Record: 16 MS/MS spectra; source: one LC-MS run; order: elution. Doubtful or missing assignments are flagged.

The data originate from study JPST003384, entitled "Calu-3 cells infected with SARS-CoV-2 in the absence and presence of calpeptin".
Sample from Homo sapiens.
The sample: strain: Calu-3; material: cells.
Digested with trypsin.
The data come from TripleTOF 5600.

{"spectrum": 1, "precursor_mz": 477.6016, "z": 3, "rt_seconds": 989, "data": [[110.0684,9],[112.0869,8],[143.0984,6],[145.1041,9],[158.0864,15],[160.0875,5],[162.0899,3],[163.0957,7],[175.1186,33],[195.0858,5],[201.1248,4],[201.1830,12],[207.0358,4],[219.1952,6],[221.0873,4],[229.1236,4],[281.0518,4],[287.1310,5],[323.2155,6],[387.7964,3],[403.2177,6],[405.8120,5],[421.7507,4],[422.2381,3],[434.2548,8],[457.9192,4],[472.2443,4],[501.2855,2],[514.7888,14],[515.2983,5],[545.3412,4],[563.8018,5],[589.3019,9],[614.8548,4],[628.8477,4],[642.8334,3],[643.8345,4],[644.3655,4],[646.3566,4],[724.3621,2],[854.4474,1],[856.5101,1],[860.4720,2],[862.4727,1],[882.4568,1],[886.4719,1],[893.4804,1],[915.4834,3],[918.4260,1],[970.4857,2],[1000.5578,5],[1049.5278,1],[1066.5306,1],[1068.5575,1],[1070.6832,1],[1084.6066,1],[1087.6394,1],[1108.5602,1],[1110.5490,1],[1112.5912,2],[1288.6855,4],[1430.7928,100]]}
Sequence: [+304.2054]-EPGAQAGLEVR (65%)
Fragment matches: 112.0869 [imm(R-NH3)], 175.1186 [y1], 422.2381 [y8(2+)], 434.2548 [b1], 644.3655 [y6], 915.4834 [b7], 1430.7928 [parent]

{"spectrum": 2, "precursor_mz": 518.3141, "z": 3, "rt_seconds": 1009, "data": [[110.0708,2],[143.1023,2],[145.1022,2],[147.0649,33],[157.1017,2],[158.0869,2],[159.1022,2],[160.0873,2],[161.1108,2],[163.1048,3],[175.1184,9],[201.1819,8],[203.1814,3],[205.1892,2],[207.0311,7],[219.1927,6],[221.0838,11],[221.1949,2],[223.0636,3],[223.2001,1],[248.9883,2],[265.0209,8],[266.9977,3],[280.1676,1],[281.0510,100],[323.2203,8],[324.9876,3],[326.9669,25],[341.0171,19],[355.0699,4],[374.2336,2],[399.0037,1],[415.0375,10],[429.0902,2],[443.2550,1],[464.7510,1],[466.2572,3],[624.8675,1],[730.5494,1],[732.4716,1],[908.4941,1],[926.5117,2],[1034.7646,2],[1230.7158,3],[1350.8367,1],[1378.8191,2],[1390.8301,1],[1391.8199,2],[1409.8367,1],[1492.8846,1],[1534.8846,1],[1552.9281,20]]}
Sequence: no confident match

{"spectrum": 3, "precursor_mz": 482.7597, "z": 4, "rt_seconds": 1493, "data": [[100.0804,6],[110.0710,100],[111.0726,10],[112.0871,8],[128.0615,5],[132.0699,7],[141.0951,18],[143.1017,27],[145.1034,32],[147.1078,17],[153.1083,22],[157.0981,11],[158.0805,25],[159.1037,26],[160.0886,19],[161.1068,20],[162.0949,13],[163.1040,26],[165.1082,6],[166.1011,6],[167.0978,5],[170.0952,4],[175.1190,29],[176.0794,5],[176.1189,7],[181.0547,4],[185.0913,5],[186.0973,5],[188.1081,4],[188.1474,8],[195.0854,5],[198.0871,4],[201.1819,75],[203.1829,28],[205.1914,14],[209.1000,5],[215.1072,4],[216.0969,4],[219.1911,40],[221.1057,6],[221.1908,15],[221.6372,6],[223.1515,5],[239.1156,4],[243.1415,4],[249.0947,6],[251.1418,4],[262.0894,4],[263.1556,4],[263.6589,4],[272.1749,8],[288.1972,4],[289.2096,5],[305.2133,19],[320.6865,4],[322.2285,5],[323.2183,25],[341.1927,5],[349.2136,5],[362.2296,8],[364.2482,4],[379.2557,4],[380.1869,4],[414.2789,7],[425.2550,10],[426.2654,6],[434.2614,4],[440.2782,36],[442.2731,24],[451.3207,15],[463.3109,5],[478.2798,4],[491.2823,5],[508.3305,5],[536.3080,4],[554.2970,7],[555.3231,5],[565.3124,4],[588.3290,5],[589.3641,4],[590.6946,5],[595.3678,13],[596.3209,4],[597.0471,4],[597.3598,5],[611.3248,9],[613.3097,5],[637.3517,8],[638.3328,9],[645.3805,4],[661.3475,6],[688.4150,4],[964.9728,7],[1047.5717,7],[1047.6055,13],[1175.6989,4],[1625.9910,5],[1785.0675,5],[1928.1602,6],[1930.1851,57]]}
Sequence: unidentified

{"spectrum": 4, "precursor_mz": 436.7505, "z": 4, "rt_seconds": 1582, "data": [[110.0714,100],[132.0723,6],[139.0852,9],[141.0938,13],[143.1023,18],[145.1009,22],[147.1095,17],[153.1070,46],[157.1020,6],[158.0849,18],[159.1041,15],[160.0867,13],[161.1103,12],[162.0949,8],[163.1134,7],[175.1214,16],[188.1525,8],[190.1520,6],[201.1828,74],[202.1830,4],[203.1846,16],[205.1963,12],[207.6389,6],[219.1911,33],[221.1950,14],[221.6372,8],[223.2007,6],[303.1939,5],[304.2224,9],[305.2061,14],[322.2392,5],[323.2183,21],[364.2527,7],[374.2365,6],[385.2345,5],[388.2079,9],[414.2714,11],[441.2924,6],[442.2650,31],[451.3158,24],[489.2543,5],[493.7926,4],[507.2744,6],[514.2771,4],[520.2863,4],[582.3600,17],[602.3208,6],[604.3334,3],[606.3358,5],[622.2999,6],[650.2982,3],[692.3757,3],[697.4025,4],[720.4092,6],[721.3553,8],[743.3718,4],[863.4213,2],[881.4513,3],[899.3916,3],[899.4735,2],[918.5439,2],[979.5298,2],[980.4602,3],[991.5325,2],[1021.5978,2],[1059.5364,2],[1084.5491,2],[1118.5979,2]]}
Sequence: no confident match

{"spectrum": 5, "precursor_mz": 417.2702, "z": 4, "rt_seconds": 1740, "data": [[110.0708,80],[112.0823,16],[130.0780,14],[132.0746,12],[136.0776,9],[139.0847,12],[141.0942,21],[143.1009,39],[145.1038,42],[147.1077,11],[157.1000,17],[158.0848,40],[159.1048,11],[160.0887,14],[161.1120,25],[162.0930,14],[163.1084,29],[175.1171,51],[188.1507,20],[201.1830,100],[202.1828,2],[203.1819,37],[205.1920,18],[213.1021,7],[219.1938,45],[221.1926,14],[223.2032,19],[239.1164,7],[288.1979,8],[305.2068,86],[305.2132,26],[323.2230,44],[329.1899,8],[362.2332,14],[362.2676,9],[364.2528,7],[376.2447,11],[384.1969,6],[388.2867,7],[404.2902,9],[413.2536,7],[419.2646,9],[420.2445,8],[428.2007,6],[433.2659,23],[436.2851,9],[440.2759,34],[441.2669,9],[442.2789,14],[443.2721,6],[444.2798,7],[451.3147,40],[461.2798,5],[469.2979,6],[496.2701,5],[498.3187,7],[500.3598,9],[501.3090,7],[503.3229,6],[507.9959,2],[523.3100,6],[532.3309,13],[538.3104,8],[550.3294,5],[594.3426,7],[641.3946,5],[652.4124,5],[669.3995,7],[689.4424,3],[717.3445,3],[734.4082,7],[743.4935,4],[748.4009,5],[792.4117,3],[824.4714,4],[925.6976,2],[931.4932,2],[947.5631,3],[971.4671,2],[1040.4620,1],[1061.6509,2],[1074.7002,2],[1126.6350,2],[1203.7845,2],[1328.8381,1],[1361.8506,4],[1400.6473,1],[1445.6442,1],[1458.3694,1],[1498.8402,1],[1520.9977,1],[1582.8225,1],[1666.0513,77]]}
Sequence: [+304.2054]-GTRDK[+304.2054]VLIR (75%)
Fragment matches: 175.1171 [y1], 288.1979 [y2], 305.2132 [tag ion], 362.2332 [b1], 500.3598 [y4], 734.4082 [b4], 1203.7845 [y7], 1361.8506 [b7-NH3], 1666.0513 [parent]

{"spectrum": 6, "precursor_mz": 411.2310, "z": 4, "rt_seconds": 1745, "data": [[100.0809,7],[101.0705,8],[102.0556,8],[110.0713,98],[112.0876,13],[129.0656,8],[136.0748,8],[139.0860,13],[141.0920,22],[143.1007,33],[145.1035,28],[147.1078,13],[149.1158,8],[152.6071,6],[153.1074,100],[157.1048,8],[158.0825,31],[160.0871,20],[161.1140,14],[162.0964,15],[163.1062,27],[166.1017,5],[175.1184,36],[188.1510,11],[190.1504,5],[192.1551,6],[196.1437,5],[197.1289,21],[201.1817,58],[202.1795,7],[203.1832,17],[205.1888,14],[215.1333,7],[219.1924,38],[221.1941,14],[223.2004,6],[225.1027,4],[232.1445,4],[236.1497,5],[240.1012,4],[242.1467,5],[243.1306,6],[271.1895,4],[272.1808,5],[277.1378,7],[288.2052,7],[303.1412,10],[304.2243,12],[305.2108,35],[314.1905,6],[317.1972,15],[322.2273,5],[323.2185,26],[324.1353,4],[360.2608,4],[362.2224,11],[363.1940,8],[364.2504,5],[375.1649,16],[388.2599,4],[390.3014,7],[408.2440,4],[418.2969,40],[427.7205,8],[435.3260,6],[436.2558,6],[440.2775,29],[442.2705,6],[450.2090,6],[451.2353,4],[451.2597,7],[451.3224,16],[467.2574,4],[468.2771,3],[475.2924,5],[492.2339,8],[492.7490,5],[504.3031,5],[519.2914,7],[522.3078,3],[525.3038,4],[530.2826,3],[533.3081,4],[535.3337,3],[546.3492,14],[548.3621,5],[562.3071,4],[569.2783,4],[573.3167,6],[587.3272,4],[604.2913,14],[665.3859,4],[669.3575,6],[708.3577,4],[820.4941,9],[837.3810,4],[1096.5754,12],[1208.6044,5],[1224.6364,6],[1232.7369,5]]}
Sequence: [+304.2054]-LQLEEEQHRR (85%)
Fragment matches: 101.0705 [imm(Q)], 102.0556 [imm(E)], 110.0713 [imm(H)], 112.0876 [imm(R-NH3)], 175.1184 [y1], 305.2108 [tag ion], 314.1905 [y2-NH3], 363.1940 [y5(2+)], 390.3014 [a1], 418.2969 [b1], 427.7205 [y6(2+)], 451.2597 [y3-NH3], 468.2771 [y3], 492.2339 [y7(2+)], 546.3492 [b2], 604.2913 [y9-NH3(2+)], 708.3577 [y5-NH3], 837.3810 [y6-NH3]

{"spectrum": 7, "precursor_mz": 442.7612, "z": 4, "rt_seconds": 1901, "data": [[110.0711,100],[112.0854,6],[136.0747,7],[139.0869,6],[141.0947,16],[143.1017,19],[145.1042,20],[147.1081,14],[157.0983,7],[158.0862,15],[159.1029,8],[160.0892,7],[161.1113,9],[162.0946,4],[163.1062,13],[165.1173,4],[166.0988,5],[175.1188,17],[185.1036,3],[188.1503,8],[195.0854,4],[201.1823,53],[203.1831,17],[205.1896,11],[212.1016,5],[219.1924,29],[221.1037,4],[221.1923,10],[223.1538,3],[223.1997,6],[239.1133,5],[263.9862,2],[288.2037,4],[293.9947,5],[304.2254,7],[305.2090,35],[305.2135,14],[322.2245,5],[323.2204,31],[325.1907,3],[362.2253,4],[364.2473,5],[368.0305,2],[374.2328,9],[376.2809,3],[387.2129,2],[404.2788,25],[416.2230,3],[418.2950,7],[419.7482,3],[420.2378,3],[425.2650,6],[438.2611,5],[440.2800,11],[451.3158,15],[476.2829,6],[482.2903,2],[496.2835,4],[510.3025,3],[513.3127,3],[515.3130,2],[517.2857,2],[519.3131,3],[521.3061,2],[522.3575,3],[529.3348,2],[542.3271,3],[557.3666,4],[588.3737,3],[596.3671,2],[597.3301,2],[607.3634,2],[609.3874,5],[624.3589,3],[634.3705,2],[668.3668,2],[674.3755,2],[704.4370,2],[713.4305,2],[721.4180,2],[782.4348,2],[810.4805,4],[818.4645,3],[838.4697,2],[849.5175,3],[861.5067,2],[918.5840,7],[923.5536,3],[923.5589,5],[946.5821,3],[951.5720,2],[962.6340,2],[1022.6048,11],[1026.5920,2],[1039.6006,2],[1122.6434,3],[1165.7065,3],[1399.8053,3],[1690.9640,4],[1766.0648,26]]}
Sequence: [+304.2054]-TREFLAHSAK[+304.2054] (45%)
Fragment matches: 110.0711 [imm(H)], 305.2135 [tag ion], 419.7482 [b4(2+)], 438.2611 [parent-H2O(4+)], 451.3158 [y1], 476.2829 [b5(2+)], 522.3575 [y2], 609.3874 [y3], 674.3755 [b3-NH3], 810.4805 [a4], 838.4697 [b4], 923.5589 [a5], 951.5720 [b5], 1022.6048 [b6]

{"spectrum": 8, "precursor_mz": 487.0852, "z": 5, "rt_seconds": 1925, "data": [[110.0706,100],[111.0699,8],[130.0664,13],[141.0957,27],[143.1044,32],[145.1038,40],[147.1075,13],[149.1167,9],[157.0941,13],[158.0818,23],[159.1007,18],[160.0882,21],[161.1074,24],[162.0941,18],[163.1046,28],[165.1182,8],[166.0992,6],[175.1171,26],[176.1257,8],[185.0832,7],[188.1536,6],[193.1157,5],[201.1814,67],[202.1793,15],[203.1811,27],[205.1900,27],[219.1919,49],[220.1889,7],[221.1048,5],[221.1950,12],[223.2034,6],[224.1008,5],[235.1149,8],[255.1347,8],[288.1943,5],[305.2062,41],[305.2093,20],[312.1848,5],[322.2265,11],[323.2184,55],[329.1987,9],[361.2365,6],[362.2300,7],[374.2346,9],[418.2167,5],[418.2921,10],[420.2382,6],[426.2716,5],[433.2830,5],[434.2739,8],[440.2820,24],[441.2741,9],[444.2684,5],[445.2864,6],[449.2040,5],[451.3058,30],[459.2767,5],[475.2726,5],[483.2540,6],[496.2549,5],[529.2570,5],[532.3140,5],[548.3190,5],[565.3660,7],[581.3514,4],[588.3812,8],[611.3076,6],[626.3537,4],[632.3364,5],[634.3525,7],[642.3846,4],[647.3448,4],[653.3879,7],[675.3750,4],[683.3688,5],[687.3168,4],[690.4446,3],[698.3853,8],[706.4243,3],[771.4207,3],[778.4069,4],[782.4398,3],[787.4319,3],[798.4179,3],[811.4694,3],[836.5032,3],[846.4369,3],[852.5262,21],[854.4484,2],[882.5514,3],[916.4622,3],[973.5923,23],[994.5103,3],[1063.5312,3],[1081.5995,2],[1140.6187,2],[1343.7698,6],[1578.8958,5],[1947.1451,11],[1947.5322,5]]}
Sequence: not identified

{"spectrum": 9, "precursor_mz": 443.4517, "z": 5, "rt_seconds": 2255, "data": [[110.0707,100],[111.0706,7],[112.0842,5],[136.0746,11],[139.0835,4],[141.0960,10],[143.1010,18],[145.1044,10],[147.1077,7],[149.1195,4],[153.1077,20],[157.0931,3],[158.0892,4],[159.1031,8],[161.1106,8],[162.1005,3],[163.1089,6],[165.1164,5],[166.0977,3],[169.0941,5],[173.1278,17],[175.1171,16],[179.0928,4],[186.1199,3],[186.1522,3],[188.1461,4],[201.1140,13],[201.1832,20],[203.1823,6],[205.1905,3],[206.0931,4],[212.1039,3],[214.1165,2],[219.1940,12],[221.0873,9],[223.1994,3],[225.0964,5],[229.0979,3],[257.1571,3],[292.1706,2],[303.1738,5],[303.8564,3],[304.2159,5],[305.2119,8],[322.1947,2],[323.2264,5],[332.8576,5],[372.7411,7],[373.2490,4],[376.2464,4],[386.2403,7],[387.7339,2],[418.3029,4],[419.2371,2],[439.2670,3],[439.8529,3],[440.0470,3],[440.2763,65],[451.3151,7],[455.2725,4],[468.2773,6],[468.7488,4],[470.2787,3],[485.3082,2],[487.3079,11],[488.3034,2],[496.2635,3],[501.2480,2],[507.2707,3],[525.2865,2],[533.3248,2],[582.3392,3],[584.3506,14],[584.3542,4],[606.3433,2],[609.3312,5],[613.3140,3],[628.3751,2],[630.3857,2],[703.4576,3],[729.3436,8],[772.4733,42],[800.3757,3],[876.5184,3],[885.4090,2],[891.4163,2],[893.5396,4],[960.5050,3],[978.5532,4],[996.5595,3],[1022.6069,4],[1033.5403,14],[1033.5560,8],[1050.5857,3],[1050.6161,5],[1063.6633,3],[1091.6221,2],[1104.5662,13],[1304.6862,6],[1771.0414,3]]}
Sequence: not identified

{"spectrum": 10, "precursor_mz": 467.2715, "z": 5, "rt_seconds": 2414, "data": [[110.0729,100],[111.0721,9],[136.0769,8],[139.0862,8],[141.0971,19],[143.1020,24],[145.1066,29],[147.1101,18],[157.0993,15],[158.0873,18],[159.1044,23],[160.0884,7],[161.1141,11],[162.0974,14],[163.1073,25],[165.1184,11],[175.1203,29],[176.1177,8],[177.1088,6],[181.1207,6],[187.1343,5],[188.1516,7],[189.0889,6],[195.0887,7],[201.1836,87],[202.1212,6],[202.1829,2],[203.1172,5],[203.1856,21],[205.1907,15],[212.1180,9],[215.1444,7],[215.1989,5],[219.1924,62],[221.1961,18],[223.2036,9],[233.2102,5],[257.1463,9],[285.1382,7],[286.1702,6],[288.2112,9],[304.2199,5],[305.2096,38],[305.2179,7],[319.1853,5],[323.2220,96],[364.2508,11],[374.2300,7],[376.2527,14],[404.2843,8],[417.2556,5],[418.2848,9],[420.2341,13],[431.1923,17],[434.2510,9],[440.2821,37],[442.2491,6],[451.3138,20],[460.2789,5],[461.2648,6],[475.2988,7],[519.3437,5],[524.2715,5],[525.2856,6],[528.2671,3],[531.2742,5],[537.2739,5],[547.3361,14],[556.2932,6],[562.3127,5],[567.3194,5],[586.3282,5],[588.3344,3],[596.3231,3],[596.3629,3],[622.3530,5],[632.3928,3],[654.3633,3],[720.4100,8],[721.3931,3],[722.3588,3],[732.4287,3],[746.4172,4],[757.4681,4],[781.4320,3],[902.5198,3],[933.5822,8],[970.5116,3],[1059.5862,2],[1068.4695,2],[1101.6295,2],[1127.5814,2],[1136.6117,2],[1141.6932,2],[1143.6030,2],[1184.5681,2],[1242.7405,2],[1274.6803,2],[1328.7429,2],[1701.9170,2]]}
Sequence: unidentified

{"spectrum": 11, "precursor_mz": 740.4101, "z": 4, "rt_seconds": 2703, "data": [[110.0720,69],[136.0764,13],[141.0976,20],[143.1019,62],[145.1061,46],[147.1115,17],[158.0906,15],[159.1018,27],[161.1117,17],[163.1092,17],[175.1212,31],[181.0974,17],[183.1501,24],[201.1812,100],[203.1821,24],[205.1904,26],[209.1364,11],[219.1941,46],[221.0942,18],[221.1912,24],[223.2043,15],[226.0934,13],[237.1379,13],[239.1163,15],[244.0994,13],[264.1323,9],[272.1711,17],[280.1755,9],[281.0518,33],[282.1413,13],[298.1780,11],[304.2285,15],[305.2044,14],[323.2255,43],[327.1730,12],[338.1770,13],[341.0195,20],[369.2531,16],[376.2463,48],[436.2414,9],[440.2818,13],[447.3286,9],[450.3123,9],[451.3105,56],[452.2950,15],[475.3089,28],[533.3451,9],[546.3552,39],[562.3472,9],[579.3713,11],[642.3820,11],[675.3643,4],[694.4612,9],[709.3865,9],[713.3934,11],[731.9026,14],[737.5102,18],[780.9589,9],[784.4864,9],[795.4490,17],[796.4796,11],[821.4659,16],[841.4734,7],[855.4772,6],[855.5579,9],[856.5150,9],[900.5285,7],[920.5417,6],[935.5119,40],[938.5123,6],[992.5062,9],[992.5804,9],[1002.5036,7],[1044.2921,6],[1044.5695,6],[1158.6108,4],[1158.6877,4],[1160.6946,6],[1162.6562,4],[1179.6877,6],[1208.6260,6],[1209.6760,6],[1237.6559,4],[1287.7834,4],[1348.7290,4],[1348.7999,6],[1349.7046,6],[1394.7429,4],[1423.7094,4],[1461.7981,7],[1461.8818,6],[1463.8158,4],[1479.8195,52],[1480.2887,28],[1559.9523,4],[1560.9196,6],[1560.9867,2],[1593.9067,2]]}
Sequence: no reliable match

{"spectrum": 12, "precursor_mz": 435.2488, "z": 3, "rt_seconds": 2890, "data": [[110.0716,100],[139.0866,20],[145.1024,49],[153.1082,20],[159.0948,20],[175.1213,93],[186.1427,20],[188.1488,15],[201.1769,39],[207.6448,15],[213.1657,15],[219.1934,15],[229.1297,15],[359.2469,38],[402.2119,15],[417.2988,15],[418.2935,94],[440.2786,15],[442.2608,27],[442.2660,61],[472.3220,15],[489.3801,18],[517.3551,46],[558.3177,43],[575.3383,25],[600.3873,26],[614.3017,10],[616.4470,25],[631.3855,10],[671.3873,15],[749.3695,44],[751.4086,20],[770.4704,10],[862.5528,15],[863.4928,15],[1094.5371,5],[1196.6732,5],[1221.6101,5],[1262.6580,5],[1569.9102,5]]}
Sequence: [+304.2054]-HLC[+45.9877]QLLAR (90%)
Fragment matches: 110.0716 [imm(H)], 175.1213 [y1], 229.1297 [y2-NH3], 359.2469 [y3], 442.2660 [b1], 472.3220 [y4], 600.3873 [y5], 749.3695 [y6]

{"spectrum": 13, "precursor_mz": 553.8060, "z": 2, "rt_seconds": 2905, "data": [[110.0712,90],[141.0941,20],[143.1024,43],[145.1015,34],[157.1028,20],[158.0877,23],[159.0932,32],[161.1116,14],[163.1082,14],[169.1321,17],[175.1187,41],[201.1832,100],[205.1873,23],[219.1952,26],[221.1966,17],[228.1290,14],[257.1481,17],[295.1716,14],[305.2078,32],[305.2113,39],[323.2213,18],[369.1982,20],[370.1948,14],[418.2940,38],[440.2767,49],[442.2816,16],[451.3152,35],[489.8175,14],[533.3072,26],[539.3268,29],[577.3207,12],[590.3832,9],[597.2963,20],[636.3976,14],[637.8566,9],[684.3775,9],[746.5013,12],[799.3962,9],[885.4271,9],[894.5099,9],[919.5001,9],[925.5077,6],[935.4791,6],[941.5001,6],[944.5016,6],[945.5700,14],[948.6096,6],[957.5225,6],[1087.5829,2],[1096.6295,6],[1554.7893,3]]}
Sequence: none found

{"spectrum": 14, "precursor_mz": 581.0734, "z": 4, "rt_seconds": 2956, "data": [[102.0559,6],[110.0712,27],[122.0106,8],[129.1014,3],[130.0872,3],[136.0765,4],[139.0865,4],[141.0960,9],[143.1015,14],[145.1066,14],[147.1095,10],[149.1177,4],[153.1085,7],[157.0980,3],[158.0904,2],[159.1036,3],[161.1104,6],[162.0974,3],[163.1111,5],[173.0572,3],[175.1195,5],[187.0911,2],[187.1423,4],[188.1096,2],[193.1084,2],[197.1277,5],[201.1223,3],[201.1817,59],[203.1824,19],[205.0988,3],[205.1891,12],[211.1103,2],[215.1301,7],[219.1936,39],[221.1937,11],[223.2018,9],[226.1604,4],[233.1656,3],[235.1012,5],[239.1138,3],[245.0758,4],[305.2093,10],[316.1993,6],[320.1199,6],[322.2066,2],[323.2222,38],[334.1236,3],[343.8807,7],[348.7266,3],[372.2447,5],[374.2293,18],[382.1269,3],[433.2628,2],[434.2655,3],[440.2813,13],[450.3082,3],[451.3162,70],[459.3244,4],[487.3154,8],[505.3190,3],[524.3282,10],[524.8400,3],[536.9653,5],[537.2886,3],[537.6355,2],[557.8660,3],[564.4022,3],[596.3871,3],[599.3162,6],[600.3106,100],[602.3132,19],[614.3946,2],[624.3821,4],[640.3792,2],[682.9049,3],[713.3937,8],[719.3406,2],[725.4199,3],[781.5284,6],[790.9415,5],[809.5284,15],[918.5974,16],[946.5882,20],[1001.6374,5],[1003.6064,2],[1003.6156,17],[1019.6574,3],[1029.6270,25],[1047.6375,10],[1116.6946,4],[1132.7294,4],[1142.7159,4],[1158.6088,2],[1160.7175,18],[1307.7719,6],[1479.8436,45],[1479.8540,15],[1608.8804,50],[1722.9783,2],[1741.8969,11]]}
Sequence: none found

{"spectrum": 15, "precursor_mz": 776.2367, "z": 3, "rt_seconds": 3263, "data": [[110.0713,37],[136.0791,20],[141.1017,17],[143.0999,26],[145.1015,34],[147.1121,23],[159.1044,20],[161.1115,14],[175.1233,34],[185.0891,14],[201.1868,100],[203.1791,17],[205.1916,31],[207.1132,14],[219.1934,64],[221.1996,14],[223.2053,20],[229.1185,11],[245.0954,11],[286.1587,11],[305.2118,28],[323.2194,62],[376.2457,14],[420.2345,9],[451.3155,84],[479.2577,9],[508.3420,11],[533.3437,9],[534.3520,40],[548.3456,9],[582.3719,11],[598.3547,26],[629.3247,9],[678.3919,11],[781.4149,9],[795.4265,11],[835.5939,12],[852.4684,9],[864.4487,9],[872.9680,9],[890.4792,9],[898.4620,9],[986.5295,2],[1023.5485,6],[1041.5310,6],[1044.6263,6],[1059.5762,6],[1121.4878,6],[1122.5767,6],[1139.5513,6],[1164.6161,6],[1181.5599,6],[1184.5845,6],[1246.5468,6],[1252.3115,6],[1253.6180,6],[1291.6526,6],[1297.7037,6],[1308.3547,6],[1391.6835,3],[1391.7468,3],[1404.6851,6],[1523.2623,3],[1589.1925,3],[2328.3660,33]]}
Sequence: unidentified

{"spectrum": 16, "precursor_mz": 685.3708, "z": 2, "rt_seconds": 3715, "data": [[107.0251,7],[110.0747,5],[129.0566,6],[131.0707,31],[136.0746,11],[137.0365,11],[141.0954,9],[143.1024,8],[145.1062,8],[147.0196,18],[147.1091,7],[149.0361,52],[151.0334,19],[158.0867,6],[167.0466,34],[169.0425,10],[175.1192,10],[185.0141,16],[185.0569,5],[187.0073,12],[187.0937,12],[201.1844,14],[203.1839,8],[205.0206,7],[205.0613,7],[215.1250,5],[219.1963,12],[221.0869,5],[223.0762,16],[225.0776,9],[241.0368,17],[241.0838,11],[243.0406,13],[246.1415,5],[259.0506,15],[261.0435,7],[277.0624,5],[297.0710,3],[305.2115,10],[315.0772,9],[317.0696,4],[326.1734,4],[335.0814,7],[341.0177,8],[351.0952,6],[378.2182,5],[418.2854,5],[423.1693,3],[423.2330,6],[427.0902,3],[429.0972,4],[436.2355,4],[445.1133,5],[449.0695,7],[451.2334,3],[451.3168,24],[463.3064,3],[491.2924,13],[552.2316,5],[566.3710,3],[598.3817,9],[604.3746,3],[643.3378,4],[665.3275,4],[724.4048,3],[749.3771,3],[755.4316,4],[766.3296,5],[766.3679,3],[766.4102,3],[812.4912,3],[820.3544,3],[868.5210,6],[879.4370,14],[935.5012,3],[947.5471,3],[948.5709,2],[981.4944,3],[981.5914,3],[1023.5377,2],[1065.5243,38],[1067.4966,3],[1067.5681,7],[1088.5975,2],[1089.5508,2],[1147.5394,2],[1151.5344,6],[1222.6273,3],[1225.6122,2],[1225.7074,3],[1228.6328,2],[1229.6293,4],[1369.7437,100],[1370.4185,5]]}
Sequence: [+304.2054]-WLTLEVC[+45.9877]R (45%)
Fragment matches: 175.1192 [y1], 305.2115 [tag ion], 491.2924 [b1], 552.2316 [y4], 604.3746 [b2], 766.3679 [y6], 879.4370 [y7], 947.5471 [b5]